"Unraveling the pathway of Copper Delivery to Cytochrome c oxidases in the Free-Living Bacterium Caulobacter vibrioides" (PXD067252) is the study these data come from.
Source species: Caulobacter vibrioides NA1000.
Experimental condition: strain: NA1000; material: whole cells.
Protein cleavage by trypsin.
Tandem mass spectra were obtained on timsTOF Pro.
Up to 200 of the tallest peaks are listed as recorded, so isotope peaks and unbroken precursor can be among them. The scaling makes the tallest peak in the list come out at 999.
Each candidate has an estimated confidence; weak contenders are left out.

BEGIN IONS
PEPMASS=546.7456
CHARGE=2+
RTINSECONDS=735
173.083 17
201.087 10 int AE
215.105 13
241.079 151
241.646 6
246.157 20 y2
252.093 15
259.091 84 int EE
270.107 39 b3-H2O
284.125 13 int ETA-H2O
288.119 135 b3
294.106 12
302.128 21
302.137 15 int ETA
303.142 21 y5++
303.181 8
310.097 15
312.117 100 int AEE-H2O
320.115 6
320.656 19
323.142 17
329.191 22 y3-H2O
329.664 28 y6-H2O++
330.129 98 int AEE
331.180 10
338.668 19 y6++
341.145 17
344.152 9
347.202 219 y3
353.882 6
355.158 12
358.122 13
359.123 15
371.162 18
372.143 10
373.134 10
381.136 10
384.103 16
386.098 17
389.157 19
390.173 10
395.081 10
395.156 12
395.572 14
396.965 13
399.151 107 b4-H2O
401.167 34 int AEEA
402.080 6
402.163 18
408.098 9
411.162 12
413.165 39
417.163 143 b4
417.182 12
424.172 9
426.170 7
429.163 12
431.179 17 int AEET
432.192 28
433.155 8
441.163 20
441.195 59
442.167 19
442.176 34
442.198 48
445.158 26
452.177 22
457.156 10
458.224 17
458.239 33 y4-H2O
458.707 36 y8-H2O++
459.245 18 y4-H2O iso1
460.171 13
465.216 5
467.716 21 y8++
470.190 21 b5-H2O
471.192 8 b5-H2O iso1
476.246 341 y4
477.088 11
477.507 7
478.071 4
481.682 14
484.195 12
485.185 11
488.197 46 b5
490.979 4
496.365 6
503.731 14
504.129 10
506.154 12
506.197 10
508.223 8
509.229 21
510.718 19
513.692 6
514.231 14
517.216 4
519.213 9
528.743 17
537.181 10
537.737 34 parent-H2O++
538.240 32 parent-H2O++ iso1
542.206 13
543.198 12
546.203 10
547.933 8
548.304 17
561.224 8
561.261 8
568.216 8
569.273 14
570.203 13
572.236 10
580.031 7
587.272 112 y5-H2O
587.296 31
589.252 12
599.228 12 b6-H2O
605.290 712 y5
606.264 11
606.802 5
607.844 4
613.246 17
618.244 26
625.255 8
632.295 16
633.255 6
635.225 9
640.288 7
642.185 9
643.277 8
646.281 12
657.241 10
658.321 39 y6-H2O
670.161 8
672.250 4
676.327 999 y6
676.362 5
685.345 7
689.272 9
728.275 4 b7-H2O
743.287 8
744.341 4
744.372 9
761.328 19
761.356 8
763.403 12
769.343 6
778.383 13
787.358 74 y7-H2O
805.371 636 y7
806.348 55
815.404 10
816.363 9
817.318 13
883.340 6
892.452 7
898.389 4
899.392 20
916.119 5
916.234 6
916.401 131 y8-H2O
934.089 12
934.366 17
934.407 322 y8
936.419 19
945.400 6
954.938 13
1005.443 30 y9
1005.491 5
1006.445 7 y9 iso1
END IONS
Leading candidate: SAEEAEETAR
Probability: 99%
Modified residues: none; Elemental formula: C42H69N13O21; Mass error: +3.2 ppm; Share of listed intensity explained: 72%; Bonds covered: 8 of 9; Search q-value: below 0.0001; Protein: D-xylose 1-dehydrogenase (CCNA_02738, A0A0H3C9W0); Protein positions: 49-58; Precursor neutral mass: 1091.477 Da